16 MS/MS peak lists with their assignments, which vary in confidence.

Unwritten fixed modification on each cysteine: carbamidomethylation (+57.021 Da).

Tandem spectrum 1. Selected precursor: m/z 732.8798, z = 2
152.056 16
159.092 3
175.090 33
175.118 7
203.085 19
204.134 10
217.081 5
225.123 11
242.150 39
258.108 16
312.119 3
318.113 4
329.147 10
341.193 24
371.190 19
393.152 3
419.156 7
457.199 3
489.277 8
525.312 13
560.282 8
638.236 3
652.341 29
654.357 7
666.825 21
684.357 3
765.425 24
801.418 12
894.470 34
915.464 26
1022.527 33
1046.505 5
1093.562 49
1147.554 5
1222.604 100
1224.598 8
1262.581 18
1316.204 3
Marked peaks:
1222.604  y11+
1093.562  y10+
242.150  b2+
894.470  y8+
1022.527  y9+
652.341  y6+
765.425  y7+
666.825  y12-H2O++
371.190  b3+
258.108  internal QE
225.123  b2-NH3+
329.147  internal QEA
489.277  y5+
175.118  y1+
Assignment: IQEAQELYSAGVR at M+1 (99%)

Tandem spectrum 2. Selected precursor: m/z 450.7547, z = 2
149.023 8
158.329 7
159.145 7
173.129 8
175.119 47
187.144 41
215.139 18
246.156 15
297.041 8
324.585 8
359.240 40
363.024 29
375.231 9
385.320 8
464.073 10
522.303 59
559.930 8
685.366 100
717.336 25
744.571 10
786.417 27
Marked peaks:
685.366  y5+
522.303  y4+
175.119  y1+
187.144  a2+
786.417  y6+
215.139  b2+
375.231  y3+
Assignment: LTYFSIR at M+1 (65%); else LTYFLSR at M+1 (25%)
More than one peptide fits the precursor and some of the fragments.

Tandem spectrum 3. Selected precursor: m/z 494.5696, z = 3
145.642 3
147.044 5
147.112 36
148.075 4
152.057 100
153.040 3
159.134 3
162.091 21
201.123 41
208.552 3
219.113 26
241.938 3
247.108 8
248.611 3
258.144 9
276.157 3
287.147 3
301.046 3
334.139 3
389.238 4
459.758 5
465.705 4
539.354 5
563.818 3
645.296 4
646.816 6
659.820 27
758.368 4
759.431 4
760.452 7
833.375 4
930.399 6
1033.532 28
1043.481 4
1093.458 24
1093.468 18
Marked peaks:
147.112  y1+
1033.532  y8+
219.113  a2+
1093.458  b9+
162.091  a1+
258.144  y2-H2O+
247.108  b2+
646.816  y11++
459.758  y7++
389.238  y3+
833.375  b7+
276.157  y2+
334.139  b3+
Assignment: [+26.0157]-YGSDDRLMELEK (80%)

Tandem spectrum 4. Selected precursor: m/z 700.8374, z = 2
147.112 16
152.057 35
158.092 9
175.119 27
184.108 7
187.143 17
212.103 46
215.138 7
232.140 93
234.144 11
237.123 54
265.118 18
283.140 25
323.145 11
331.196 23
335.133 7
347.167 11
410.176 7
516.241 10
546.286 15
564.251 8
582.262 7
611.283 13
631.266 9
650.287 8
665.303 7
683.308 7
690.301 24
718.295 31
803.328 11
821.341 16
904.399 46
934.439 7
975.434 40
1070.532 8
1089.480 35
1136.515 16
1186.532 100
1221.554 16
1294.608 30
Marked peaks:
1186.532  y11+
904.399  y8+
975.434  y9+
1089.480  y10+
718.295  y6+
175.119  y1+
283.140  internal PNA
187.143  a2+
516.241  y4+
631.266  y5+
158.092  y1-NH3+
215.138  b2+
Assignment: LTPNASVSS[+27.9949]PEDR (80%); else LTPNAS[+27.9949]VSSPEDR (5%)
The fragments leave the site open.

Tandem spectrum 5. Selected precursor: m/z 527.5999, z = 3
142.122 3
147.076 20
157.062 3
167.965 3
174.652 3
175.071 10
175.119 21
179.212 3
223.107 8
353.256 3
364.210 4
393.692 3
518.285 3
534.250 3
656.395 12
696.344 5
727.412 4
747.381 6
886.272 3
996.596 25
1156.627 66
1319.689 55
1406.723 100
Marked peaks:
1406.723  y12+
1156.627  y10+
1319.689  y11+
996.596  y9+
175.119  y1+
147.076  a2+
175.071  b2+
747.381  y13++
364.210  y7++
727.412  y7+
157.062  b2-H2O+
Assignment: SSSYCLRPGVGLER (99%)

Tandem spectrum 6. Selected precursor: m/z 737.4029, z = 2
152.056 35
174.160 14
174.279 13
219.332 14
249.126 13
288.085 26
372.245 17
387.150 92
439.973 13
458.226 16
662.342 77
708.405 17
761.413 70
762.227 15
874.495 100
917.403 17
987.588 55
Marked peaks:
874.495  y8+
387.150  b4+
662.342  y6+
761.413  y7+
987.588  y9+
Assignment: VGDDVILVSVATER at M+1 (90%)

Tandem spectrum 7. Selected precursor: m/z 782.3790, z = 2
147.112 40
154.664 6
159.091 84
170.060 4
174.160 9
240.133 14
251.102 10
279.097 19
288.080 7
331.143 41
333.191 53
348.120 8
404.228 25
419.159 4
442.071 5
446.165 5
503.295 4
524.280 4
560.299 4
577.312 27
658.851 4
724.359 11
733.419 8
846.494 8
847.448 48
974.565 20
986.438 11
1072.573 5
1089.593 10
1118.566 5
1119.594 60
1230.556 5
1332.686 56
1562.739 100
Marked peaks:
1562.739  p+
159.091  W immonium
1332.686  y10+
333.191  y2+
147.112  y1+
577.312  y4+
974.565  y7+
724.359  y11++
986.438  b8+
1089.593  y8+
733.419  y5+
846.494  y6+
288.080  b3+
1230.556  b10+
1072.573  y8-NH3+
Assignment: DN[+0.9840]GWDQLRPFWK at M+1 (90%)

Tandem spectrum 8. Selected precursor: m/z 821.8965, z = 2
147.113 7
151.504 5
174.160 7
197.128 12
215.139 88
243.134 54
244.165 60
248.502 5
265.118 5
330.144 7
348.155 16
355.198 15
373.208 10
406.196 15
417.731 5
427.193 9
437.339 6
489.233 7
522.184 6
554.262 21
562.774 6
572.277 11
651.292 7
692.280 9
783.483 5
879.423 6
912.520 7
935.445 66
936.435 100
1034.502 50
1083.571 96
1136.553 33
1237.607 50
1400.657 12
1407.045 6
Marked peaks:
936.435  y8+
215.139  a2+
244.165  y2+
243.134  b2+
1237.607  y11+
1136.553  y10+
406.196  b3+
355.198  y3-H2O+
1400.657  y12+
373.208  y3+
489.233  b4-H2O+
147.113  y1+
651.292  y5+
879.423  y7+
265.118  internal YT
Assignment: EIYTTVGIDYN[+0.9840]EPK (90%)

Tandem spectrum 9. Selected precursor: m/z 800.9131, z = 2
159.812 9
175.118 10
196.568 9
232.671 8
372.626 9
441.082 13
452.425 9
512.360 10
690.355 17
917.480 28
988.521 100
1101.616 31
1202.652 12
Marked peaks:
988.521  y8+
917.480  y7+
690.355  y5+
1202.652  y10+
175.118  y1+
Assignment: FSYTIANLSWLER at M+1 (99%)

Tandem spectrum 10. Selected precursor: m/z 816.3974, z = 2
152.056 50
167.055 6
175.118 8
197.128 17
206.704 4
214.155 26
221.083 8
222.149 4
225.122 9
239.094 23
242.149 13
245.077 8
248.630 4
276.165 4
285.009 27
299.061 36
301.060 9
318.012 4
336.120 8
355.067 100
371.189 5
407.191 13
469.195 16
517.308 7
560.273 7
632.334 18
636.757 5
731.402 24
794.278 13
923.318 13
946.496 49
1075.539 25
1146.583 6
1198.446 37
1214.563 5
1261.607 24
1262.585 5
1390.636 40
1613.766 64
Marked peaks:
946.496  y8+
1390.636  y12+
214.155  a2+
1075.539  y9+
731.402  y6+
1261.607  y11+
632.334  y5+
469.195  b4-NH3+
242.149  b2+
225.122  b2-NH3+
175.118  y1+
517.308  y4+
1146.583  y10+
371.189  b3+
276.165  y2+
Assignment: QLEDAESQVN[+0.9840]QLTR (95%)

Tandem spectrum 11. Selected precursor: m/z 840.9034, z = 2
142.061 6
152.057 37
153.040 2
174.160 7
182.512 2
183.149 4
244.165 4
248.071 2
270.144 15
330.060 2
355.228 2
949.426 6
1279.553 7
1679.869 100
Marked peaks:
270.144  b3-H2O+
1279.553  y12+
949.426  y9+
244.165  y2+
Assignment: SSIICGICLACGGSPK at M+1 (60%)

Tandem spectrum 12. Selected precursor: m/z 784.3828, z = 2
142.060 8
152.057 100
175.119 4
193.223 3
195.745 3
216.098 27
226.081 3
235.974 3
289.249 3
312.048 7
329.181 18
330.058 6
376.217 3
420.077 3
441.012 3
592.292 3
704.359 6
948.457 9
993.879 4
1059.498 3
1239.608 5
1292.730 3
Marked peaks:
216.098  b2+
329.181  b3+
948.457  y8+
1059.498  b9-H2O+
592.292  y5+
376.217  y3+
Assignment: TNLYQNLETN[+0.9840]TQK (65%); else TNLYQN[+0.9840]LETNTQK (15%)
The fragments leave the site open.

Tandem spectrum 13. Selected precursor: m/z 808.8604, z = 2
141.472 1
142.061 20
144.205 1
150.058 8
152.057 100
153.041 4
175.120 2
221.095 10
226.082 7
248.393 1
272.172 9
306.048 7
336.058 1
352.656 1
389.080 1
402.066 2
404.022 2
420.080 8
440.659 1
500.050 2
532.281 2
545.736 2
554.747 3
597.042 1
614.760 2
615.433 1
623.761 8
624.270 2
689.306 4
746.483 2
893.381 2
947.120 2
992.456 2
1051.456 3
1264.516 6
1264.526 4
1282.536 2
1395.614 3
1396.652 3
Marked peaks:
221.095  y2+
150.058  y1+
1264.526  b14-H2O+
689.306  b15-H2O++
1395.614  b15+
1051.456  b11+
554.747  b12++
545.736  b12-H2O++
1282.536  b14+
Assignment: KSDDTSTGASTGSSIAM at M+1 (90%)

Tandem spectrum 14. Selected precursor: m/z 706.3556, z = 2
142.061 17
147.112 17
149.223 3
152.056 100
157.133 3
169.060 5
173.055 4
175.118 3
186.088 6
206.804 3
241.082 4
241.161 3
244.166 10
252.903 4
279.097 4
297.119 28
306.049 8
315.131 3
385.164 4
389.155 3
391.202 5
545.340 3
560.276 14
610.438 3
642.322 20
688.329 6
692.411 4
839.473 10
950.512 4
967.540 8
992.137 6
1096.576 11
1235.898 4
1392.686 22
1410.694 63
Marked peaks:
1410.694  p+
297.119  b3-H2O+
147.112  y1+
1096.576  y8+
839.473  y6+
967.540  y7+
169.060  b2-H2O+
950.512  y7-NH3+
692.411  y5+
545.340  y4+
315.131  b3+
Assignment: EGQEQFFRIEK at M+1 (99%)

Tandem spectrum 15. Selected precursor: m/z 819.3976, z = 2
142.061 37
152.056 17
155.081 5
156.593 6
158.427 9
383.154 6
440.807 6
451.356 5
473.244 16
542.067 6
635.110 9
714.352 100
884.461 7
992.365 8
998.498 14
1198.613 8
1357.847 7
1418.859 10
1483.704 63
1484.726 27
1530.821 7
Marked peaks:
714.352  y7+
1483.704  y15+
473.244  y4+
998.498  y10+
1198.613  y12+
884.461  y9+
383.154  internal PP[+15.9949]GD
155.081  b2+
Assignment: GPP[+15.9949]GDSLNGLP[+15.9949]GAP[+15.9949]GQR (40%)

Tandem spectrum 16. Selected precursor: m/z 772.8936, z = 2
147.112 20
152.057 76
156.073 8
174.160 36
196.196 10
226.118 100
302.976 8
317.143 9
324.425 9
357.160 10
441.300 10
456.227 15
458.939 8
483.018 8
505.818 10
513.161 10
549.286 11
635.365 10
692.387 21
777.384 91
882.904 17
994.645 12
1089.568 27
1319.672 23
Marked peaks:
226.118  b2+
777.384  y7+
1089.568  y10+
1319.672  y12+
147.112  y1+
456.227  b4+
549.286  y5+
357.160  b3+
Assignment: PQMVAQIPMSSIDK (90%)

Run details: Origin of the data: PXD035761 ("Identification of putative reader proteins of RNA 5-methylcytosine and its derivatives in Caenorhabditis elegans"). Biological source: Caenorhabditis elegans. RNA pulldown study to find proteins that read 5-methylcytosine (m5C) and its oxidised derivatives (hm5C, hm5Cm, f5C) in C. elegans. Biotinylated RNA baits carrying modified cytosines in single-strand, double-strand and loop contexts were incubated with whole-worm lysates from gravid adults, with beads-only and unmodified-C baits as controls, in biological triplicate. Digestion enzyme: trypsin. MS used: Q Exactive. Multiply charged fragments may be listed at their singly charged m/z, since the data were charge-deconvoluted.